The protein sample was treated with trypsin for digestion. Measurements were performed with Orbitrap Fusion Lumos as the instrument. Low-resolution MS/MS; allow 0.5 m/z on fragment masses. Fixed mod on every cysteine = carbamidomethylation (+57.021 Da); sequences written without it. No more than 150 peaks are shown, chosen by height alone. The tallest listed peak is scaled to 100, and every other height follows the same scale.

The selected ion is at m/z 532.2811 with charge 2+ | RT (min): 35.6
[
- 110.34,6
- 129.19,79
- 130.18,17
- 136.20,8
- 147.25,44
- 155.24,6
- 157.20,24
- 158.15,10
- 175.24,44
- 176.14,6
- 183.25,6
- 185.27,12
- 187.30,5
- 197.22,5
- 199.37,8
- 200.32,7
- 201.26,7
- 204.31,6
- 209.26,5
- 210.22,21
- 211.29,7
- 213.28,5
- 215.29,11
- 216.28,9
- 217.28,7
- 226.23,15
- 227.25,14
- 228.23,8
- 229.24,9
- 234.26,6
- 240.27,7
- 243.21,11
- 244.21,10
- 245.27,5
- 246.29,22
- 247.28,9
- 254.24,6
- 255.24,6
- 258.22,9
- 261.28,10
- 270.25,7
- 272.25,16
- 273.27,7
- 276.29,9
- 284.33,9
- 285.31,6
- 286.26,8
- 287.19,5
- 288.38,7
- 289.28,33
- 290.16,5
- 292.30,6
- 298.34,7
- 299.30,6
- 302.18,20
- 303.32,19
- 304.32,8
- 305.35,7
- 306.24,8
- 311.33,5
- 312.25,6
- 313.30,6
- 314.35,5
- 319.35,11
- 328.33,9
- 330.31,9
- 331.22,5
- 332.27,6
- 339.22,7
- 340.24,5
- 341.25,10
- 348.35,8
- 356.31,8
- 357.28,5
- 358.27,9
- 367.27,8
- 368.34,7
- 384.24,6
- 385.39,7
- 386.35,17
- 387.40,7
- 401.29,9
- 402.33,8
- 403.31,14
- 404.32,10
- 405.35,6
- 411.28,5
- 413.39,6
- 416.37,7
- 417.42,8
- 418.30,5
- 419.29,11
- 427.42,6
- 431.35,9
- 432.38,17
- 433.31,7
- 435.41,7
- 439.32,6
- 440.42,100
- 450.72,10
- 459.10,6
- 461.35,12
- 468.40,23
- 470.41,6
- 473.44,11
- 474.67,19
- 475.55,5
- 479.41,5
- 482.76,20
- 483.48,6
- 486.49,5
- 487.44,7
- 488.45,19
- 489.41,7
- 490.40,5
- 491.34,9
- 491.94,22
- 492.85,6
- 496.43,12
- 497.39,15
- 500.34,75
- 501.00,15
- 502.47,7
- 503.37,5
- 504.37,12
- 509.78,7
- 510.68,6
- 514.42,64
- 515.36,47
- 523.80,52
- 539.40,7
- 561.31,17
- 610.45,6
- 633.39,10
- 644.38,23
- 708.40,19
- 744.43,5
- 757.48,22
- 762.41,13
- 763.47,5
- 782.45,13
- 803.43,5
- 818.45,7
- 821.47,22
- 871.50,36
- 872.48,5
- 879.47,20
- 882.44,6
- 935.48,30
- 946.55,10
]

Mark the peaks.
y1 +R: 175.24
y3 +SG: 319.35
y4 +L: 432.38
y5 +E: 561.31
y6 +M(ox): 708.40
y7 +I: 821.47
y8 +N: 935.48
y8²⁺: 468.40
b2 +KN: 243.21
b3 +I: 356.31
y1-H2O: 157.20
y3-NH3: 302.18
y7-H2O: 803.43
b2-NH3: 226.23
b3-NH3: 339.22
b8-H2O: 871.50
a2: 215.29
a3: 328.33
y4+i: 433.31

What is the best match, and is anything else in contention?
KNIM(ox)ELSGR
Confidence: 0.99

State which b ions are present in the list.
b2 and b3.

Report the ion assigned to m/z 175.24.
The annotation at m/z 175.24 is y1, which stands for the last residue (R), charge 1+.